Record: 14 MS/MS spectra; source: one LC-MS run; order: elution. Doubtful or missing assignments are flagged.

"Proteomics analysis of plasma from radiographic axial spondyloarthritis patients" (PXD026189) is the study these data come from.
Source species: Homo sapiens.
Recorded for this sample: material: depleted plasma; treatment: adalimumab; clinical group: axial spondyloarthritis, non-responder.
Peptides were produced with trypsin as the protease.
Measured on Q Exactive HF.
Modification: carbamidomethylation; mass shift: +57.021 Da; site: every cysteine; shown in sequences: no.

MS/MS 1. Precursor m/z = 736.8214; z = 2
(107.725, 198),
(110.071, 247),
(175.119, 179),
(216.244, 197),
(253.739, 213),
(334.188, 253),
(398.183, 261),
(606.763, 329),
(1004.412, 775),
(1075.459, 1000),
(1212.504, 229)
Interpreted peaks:
m/z 1075.459: y10
m/z 1004.412: y9
m/z 606.763: y11(2+)
m/z 398.183: b3
m/z 334.188: b3-CH4SO
m/z 110.071: imm. H
m/z 1212.504: y11
m/z 175.119: y1
Putative peptide: M[Oxidation]LHACTSEGSAHR - probable, 90%
Theoretical neutral mass: 1471.6296 Da; Measured neutral mass: 1471.628 Da

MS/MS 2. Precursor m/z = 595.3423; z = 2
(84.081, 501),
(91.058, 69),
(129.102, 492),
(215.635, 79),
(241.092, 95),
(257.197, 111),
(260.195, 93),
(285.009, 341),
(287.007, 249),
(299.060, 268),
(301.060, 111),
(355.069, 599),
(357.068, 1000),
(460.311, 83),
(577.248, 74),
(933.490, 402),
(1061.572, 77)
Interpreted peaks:
m/z 84.081: imm. K-NH3
m/z 129.102: y1-H2O
m/z 933.490: y9
m/z 257.197: b2
m/z 260.195: y2
m/z 460.311: y4
m/z 1061.572: y10
Putative peptide: KKAETGDTVLK - probable, 90%
Theoretical neutral mass: 1188.6714 Da; Measured neutral mass: 1188.670 Da

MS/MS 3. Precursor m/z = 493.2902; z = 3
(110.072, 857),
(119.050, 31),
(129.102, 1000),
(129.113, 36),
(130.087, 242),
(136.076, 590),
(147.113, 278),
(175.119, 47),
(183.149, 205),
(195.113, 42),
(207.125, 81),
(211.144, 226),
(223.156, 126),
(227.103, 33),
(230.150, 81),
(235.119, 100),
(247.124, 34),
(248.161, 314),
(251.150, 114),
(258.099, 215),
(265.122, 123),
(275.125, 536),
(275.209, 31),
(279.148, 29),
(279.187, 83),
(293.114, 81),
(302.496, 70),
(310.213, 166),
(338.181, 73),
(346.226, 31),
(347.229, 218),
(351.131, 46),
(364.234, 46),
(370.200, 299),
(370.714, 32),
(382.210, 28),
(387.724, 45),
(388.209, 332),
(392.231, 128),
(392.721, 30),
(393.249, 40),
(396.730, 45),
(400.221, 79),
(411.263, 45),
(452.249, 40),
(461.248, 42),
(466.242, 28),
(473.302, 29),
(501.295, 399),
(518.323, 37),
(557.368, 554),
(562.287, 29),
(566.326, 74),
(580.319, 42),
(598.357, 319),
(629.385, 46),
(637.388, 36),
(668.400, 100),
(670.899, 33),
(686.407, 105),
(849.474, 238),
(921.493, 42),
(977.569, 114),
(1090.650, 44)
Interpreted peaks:
m/z 129.102: y1-H2O
m/z 110.072: imm. H
m/z 136.076: imm. Y
m/z 557.368: y5
m/z 275.125: b2
m/z 501.295: b4
m/z 388.209: b3
m/z 248.161: y2
m/z 370.200: b3-H2O
m/z 147.113: y1
m/z 130.087: y1-NH3
m/z 849.474: y7
m/z 211.144: PI internal
m/z 347.229: y3
m/z 183.149: PI-CO internal
m/z 310.213: PIV internal
m/z 977.569: y8
m/z 251.150: b4(2+)
m/z 686.407: y6
m/z 668.400: y6-H2O
m/z 279.187: y5(2+)
m/z 230.150: y2-H2O
m/z 293.114: YE internal
m/z 566.326: b9(2+)
m/z 629.385: b5
m/z 364.234: HII internal
m/z 396.730: b6(2+)
m/z 411.263: PIVT internal
m/z 387.724: b6-H2O(2+)
m/z 1090.650: y9
m/z 921.493: b7
m/z 461.248: b7(2+)
m/z 452.249: b7-H2O(2+)
m/z 227.103: EP internal
m/z 670.899: y11(2+)
Putative peptide: HHIIKYEPIVTK - confident, 99%
Theoretical neutral mass: 1476.8453 Da; Measured neutral mass: 1476.849 Da

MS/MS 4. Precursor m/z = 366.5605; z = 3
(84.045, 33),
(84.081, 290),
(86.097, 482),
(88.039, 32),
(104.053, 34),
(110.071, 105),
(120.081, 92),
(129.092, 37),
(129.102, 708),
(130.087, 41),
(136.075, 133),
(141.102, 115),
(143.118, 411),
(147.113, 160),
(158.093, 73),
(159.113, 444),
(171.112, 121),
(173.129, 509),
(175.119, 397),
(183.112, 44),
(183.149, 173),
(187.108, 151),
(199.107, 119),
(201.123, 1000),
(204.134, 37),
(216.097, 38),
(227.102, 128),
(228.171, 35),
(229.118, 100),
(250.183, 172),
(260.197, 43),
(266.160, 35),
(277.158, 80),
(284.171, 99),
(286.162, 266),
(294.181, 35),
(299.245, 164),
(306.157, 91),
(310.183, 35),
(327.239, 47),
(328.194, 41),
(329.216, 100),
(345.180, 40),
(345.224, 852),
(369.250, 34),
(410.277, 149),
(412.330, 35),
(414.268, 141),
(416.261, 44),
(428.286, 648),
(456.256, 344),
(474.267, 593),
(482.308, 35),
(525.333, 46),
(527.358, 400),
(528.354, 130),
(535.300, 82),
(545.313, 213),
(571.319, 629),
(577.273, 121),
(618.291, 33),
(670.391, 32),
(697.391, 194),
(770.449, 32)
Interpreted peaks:
m/z 201.123: b2
m/z 345.224: y3
m/z 428.286: b4
m/z 571.319: y5
m/z 474.267: y4
m/z 173.129: a2
m/z 86.097: imm. L/I
m/z 143.118: GI-CO internal
m/z 527.358: b5
m/z 175.119: y1
m/z 456.256: y4-H2O
m/z 84.081: imm. K-NH3
m/z 286.162: y5(2+)
m/z 410.277: b4-H2O
m/z 227.102: PE internal
m/z 171.112: GI internal
m/z 199.107: PE-CO internal
m/z 329.216: b3
m/z 277.158: y5-H2O(2+)
m/z 158.093: y1-NH3
m/z 327.239: KVV internal
m/z 183.112: b2-H2O
m/z 328.194: y3-NH3
m/z 228.171: KV internal
m/z 84.045: imm. E-H2O
m/z 670.391: y6
Putative peptide: SLKVVPEGIR - confident, 99%
Theoretical neutral mass: 1096.6604 Da; Measured neutral mass: 1096.660 Da

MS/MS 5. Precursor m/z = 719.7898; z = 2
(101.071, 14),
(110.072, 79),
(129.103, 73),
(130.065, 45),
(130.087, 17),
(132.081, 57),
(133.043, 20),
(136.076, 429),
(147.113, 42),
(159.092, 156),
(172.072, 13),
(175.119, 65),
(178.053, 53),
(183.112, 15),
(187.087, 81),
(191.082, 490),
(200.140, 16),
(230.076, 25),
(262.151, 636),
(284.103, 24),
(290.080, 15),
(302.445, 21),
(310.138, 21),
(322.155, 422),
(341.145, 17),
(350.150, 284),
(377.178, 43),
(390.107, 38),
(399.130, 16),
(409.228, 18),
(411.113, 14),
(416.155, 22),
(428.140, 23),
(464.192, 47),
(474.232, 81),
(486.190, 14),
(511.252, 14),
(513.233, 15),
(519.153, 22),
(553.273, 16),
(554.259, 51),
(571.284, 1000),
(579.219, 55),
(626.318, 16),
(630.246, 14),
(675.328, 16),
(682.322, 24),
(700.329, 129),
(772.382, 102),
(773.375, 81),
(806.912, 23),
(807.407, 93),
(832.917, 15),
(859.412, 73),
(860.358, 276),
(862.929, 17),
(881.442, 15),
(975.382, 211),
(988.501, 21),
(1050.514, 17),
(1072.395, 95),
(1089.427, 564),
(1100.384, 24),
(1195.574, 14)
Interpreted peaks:
m/z 571.284: y5
m/z 262.151: y2
m/z 1089.427: y9
m/z 136.076: imm. Y
m/z 322.155: a2
m/z 350.150: b2
m/z 860.358: y7
m/z 975.382: y8
m/z 159.092: imm. W
m/z 700.329: y6
m/z 1072.395: y9-NH3
m/z 474.232: y4
m/z 175.119: y1
m/z 579.219: b4
m/z 554.259: y5-NH3
m/z 464.192: b3
m/z 377.178: y3
m/z 390.107: NDC internal
m/z 230.076: ND internal
m/z 682.322: y6-H2O
m/z 416.155: WND internal
m/z 519.153: NDCE internal
m/z 310.138: PPD internal
m/z 133.043: imm. C(cam)
m/z 553.273: y5-H2O
m/z 290.080: CE internal
Putative peptide: YWNDCEPPDSR - confident, 99%
Theoretical neutral mass: 1437.5619 Da; Measured neutral mass: 1437.565 Da

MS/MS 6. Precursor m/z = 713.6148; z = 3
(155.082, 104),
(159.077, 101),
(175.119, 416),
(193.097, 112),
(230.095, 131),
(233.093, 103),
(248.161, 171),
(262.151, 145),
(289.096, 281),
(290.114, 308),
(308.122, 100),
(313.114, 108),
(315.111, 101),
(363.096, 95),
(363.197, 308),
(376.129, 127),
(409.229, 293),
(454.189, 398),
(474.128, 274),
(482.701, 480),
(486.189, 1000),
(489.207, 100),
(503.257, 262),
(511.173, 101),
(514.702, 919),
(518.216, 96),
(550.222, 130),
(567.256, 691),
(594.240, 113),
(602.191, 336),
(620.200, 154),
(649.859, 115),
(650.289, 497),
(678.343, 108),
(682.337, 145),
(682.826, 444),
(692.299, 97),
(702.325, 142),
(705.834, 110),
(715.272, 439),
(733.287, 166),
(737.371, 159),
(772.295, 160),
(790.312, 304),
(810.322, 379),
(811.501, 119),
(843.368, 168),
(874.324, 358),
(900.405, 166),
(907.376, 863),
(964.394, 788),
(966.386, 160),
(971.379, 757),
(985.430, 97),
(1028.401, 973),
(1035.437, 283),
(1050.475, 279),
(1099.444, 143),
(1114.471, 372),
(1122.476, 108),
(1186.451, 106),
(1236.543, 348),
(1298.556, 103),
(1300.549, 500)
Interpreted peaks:
m/z 486.189: y8(2+)
m/z 1028.401: y9
m/z 514.702: y9(2+)
m/z 907.376: y8-CH4SO
m/z 964.394: y9-CH4SO
m/z 971.379: y8
m/z 567.256: y5
m/z 482.701: y9-CH4SO(2+)
m/z 715.272: b6-H2O
m/z 175.119: y1
m/z 454.189: y8-CH4SO(2+)
m/z 810.322: y7-CH4SO
m/z 874.324: y7
m/z 602.191: b5-H2O
m/z 363.197: y3
m/z 790.312: b7
m/z 1035.437: y10-CH4SO
m/z 289.096: CQ internal
m/z 474.128: b4-H2O
m/z 503.257: y5-CH4SO
m/z 733.287: b6
m/z 772.295: b7-H2O
m/z 620.200: b5
m/z 262.151: y2
m/z 1099.444: y10
m/z 550.222: y10(2+)
m/z 376.129: SCQ internal
m/z 1122.476: y11-CH4SO
m/z 1186.451: y11
m/z 155.082: GP internal
m/z 315.111: GPC internal
m/z 159.077: SA internal
m/z 363.096: DSC internal
Putative peptide: EDSCQLGYSAGPCM[Oxidation]GM[Oxidation]TSR - confident, 99%
Theoretical neutral mass: 2137.8173 Da; Measured neutral mass: 2137.823 Da

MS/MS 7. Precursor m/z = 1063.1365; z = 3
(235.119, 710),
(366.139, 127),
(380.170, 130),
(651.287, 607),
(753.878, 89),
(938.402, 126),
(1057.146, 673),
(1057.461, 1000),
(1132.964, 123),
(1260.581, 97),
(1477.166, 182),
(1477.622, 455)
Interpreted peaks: none
Putative peptide: no reliable match
Measured neutral mass: 3186.388 Da

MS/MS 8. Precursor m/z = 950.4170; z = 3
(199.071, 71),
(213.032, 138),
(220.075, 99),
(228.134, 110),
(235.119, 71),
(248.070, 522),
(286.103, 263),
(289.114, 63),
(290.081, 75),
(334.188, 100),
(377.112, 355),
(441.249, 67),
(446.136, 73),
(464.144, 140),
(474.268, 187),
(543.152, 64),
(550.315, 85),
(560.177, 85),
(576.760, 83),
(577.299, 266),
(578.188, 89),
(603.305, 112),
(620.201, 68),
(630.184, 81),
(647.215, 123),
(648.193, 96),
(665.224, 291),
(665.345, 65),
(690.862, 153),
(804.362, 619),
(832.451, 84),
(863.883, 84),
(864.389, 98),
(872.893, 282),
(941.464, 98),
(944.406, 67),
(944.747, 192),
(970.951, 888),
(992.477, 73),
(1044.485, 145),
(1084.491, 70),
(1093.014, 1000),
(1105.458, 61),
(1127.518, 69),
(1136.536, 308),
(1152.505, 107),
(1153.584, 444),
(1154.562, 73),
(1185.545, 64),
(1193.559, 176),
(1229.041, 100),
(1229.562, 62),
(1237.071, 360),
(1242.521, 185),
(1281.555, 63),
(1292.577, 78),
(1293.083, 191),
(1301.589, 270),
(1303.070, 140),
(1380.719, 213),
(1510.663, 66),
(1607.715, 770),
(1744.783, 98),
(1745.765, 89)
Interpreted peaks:
m/z 1093.014: y19(2+)
m/z 970.951: y17(2+)
m/z 1607.715: y14
m/z 804.362: y14(2+)
m/z 248.070: b2
m/z 1237.071: y22(2+)
m/z 377.112: b3
m/z 1136.536: y20(2+)
m/z 665.224: b6
m/z 872.893: y15(2+)
m/z 1301.589: y23(2+)
m/z 944.747: p-NH3(3+)
m/z 1293.083: y23-NH3(2+)
m/z 474.268: y4
m/z 1242.521: b11
m/z 1193.559: y21(2+)
m/z 1044.485: y18(2+)
m/z 464.144: b4
m/z 647.215: b6-H2O
m/z 603.305: y5
m/z 1152.505: y9
m/z 334.188: PVH internal
m/z 220.075: a2
m/z 1744.783: y15
m/z 864.389: y15-NH3(2+)
m/z 648.193: b6-NH3
m/z 578.188: b5
m/z 560.177: b5-H2O
m/z 832.451: y7
m/z 863.883: y15-H2O(2+)
m/z 576.760: y9(2+)
m/z 1292.577: y23-H2O(2+)
m/z 290.081: CE internal
m/z 992.477: y8
m/z 446.136: b4-H2O
m/z 235.119: HP internal
m/z 1084.491: y19-NH3(2+)
m/z 1127.518: y20-H2O(2+)
m/z 944.406: p-H2O(3+)
m/z 441.249: PFPV internal
m/z 1510.663: y13
m/z 289.114: SNS internal
m/z 1281.555: y10
m/z 1105.458: b10
Putative peptide: SCESNSPFPVHPGTAECCTKEGLER - confident, 99%
Theoretical neutral mass: 2848.2215 Da; Measured neutral mass: 2848.229 Da

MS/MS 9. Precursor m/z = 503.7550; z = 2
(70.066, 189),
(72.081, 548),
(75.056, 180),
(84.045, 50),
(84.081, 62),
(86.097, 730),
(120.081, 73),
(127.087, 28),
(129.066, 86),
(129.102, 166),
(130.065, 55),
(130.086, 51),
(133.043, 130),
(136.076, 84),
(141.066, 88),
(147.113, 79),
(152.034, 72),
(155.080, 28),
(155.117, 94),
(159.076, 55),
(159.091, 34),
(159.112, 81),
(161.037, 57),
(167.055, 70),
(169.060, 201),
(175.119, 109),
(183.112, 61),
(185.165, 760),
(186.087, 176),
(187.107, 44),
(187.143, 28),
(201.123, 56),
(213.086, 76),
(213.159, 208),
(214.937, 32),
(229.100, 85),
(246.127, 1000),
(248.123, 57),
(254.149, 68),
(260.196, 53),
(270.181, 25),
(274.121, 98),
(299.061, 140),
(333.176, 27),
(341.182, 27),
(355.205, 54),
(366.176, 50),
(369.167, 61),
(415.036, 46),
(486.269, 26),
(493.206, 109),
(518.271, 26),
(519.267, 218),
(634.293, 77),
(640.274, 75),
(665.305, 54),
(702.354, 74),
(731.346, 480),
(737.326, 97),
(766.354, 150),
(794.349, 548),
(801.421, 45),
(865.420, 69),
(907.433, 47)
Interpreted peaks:
m/z 185.165: a2
m/z 86.097: imm. L/I
m/z 72.081: imm. V
m/z 794.349: y7
m/z 731.346: b7
m/z 213.159: b2
m/z 70.066: imm. P
m/z 129.102: y1-H2O
m/z 133.043: imm. C(cam)
m/z 493.206: y4
m/z 737.326: y6
m/z 147.113: y1
m/z 640.274: y5
m/z 120.081: imm. F
m/z 84.081: imm. K-NH3
m/z 369.167: y6(2+)
m/z 130.086: y1-NH3
m/z 84.045: imm. E-H2O
m/z 907.433: y8
m/z 155.080: GP internal
m/z 127.087: GP-CO internal
m/z 333.176: y3
m/z 270.181: b3
Putative peptide: VLGPFCGEK - confident, 99%
Theoretical neutral mass: 1005.4954 Da; Measured neutral mass: 1005.495 Da
Probably mixed in: GQGTLSVVTM[Oxidation]YHAK (3+), giving b2 186.087, y3 355.205, y4 518.271, y5 665.305, y6 766.354, y7 865.420

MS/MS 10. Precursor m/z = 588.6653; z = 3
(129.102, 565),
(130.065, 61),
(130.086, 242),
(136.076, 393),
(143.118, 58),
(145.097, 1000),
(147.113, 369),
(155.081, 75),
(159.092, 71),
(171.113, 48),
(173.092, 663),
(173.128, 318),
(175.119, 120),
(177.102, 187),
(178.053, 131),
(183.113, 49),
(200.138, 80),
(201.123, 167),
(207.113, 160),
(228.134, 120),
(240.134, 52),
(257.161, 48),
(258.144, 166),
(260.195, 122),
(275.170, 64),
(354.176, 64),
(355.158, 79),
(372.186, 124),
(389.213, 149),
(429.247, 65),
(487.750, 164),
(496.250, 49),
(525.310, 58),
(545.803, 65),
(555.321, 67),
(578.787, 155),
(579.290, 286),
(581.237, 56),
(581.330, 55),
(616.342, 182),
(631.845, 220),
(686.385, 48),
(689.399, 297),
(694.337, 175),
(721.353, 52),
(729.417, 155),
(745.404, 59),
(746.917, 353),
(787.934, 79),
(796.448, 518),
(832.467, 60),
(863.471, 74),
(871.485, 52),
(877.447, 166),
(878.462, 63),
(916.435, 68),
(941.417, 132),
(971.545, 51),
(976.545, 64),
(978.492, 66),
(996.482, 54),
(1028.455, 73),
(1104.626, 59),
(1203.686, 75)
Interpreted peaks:
m/z 145.097: a2
m/z 173.092: b2
m/z 129.102: y1-H2O
m/z 796.448: y13(2+)
m/z 147.113: y1
m/z 746.917: y12(2+)
m/z 689.399: y11(2+)
m/z 130.086: y1-NH3
m/z 631.845: b11(2+)
m/z 616.342: y5
m/z 258.144: y2-NH3
m/z 729.417: y6
m/z 389.213: y3
m/z 372.186: y3-NH3
m/z 228.134: LN internal
m/z 200.138: LN-CO internal
m/z 787.934: y13-NH3(2+)
m/z 155.081: b2-H2O
m/z 555.321: y9-H2O(2+)
m/z 275.170: y2
m/z 745.404: b13(2+)
m/z 143.118: AV-CO internal
m/z 971.545: y8
m/z 257.161: y2-H2O
m/z 171.113: AV internal
Putative peptide: TAVDHIREILNINQK - confident, 99%
Theoretical neutral mass: 1762.9690 Da; Measured neutral mass: 1762.974 Da

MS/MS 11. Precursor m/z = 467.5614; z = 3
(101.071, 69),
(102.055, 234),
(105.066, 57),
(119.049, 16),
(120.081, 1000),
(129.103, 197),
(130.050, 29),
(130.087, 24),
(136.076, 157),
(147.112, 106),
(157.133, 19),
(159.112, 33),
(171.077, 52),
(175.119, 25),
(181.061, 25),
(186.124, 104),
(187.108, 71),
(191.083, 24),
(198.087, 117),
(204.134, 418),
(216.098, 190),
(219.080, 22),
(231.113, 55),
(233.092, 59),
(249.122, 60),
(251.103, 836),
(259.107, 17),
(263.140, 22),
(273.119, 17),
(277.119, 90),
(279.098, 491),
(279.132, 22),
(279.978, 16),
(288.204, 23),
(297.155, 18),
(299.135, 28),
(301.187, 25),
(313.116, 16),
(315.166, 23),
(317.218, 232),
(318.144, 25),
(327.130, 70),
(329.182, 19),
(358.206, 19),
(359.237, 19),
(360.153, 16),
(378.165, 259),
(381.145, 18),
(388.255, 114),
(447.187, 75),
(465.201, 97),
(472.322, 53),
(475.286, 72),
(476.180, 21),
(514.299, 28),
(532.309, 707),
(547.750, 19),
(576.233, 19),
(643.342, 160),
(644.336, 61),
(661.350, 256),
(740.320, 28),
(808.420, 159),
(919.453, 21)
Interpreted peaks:
m/z 120.081: imm. F
m/z 251.103: a2
m/z 532.309: y6
m/z 279.098: b2
m/z 204.134: y2
m/z 378.165: b3
m/z 661.350: y7
m/z 102.055: imm. E
m/z 317.218: y3
m/z 129.103: y1-H2O
m/z 216.098: SQ internal
m/z 643.342: y7-H2O
m/z 808.420: y8
m/z 136.076: imm. Y
m/z 198.087: SQ-H2O internal
m/z 388.255: y4
m/z 147.112: y1
m/z 186.124: y2-H2O
m/z 465.201: b4
m/z 277.119: FE internal
m/z 447.187: b4-H2O
m/z 475.286: y5
m/z 187.108: y2-NH3
m/z 101.071: imm. Q
m/z 249.122: FE-CO internal
m/z 159.112: y3(2+)
m/z 514.299: y6-H2O
m/z 740.320: b6
m/z 130.087: y1-NH3
m/z 315.166: VSQ internal
m/z 263.140: YV internal
m/z 919.453: y9-NH3
m/z 576.233: b5-NH3
m/z 329.182: GSAL internal
m/z 297.155: VSQ-H2O internal
m/z 259.107: FE-H2O internal
m/z 360.153: b3-H2O
Putative peptide: DYVSQFEGSALGK - confident, 99%
Theoretical neutral mass: 1399.6620 Da; Measured neutral mass: 1399.662 Da

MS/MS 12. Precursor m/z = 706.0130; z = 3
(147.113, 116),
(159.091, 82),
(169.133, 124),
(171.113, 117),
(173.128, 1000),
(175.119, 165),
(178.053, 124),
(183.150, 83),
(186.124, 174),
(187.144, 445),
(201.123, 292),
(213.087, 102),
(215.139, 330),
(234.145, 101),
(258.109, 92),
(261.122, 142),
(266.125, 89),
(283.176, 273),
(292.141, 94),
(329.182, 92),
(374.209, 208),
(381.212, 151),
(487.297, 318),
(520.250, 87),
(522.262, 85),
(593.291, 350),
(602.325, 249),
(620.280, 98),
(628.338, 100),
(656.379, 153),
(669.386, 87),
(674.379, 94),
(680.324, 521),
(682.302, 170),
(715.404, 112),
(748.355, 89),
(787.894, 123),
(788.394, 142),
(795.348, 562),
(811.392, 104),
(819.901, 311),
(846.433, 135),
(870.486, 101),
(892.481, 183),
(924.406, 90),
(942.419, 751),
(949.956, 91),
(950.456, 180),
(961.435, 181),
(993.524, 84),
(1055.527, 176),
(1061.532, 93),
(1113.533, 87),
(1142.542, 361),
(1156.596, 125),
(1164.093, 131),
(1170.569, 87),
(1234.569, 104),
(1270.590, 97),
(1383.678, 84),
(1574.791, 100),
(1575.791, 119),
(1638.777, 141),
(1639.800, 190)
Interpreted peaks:
m/z 173.128: a2
m/z 942.419: y8
m/z 795.348: y7
m/z 680.324: y6
m/z 1142.542: y10
m/z 593.291: y5
m/z 201.123: b2
m/z 381.212: y3
m/z 846.433: b7
m/z 1156.596: b10-H2O
m/z 147.113: y1
m/z 213.087: PD internal
m/z 234.145: y2
m/z 1270.590: y11
m/z 1061.532: b9
m/z 258.109: QE internal
m/z 329.182: b3
m/z 924.406: y8-H2O
m/z 522.262: b9-H2O(2+)
m/z 1383.678: y12
Putative peptide: SLQEM[Oxidation]KLQSLFDSPDFSK - confident, 99%
Theoretical neutral mass: 2115.0194 Da; Measured neutral mass: 2115.017 Da

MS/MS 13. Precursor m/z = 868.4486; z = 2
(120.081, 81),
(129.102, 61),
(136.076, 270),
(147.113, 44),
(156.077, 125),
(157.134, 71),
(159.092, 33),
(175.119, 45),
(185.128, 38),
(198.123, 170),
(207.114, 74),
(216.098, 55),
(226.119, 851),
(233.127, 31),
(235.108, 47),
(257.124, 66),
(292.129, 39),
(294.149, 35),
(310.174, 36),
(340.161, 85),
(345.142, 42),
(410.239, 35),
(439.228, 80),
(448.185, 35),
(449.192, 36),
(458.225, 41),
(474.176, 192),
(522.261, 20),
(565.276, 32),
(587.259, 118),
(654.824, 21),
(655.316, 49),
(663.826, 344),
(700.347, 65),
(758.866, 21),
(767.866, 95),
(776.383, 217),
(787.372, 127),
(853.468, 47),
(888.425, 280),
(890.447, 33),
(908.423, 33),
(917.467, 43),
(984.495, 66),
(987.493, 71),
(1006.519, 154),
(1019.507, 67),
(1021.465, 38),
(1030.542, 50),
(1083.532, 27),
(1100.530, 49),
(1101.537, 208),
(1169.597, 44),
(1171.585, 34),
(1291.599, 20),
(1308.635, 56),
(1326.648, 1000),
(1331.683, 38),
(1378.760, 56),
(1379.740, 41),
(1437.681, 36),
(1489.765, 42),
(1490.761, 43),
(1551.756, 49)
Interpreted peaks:
m/z 1326.648: y12
m/z 226.119: PQ internal
m/z 663.826: y12(2+)
m/z 888.425: y8
m/z 776.383: y14(2+)
m/z 1101.537: y10
m/z 474.176: y4
m/z 198.123: PQ-CO internal
m/z 787.372: y7
m/z 156.077: y1
m/z 587.259: y5
m/z 767.866: y14-NH3(2+)
m/z 340.161: PQN internal
m/z 439.228: PQNV internal
m/z 157.134: a2
m/z 987.493: y9
m/z 1019.507: b10-NH3
m/z 257.124: y2
m/z 700.347: y6
m/z 1308.635: y12-H2O
m/z 1551.756: y14
m/z 655.316: y12-NH3(2+)
m/z 185.128: b2
m/z 1437.681: y13-NH3
m/z 410.239: b4
m/z 565.276: PQPQN internal
m/z 1083.532: y10-H2O
m/z 654.824: y12-H2O(2+)
Putative peptide: ALPQPQNVTSLLGCTH - probable, 90%
Theoretical neutral mass: 1734.8723 Da; Measured neutral mass: 1734.883 Da

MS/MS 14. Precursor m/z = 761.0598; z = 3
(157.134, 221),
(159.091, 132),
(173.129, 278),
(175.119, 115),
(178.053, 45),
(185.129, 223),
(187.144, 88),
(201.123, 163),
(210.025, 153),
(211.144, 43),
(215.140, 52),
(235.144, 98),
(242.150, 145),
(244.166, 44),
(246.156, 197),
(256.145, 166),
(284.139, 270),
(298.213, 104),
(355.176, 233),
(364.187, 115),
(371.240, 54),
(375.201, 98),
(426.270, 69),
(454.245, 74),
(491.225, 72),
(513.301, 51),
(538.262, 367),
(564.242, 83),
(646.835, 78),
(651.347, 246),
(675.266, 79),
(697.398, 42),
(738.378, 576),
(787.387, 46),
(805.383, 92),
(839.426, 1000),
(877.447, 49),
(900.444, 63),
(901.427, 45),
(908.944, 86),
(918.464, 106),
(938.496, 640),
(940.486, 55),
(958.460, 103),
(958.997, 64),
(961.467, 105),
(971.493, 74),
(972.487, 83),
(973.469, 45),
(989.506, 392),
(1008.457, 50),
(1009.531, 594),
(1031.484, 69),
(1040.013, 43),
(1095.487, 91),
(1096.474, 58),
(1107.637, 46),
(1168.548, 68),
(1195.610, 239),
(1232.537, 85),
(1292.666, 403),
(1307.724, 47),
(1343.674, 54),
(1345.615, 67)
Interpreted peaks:
m/z 839.426: y7
m/z 938.496: y8
m/z 1009.531: y9
m/z 738.378: y6
m/z 1292.666: y11
m/z 989.506: b10
m/z 538.262: y4
m/z 173.129: VT-CO internal
m/z 284.139: PW internal
m/z 651.347: y5
m/z 1195.610: y10
m/z 355.176: APW internal
m/z 185.129: b2
m/z 157.134: a2
m/z 246.156: y2
m/z 256.145: PW-CO internal
m/z 201.123: VT internal
m/z 242.150: LQ internal
m/z 159.091: imm. W
m/z 175.119: y1
m/z 364.187: SLY internal
m/z 918.464: b9
m/z 298.213: b3
m/z 375.201: y3
m/z 972.487: b10-NH3
m/z 646.835: y11(2+)
m/z 454.245: PWAV internal
m/z 971.493: b10-H2O
m/z 426.270: b4
m/z 1343.674: b13
m/z 513.301: b5
m/z 1040.013: y19-H2O(2+)
Putative peptide: AILQSGSFNAPWAVTSLYEAR - confident, 99%
Theoretical neutral mass: 2280.1539 Da; Measured neutral mass: 2280.158 Da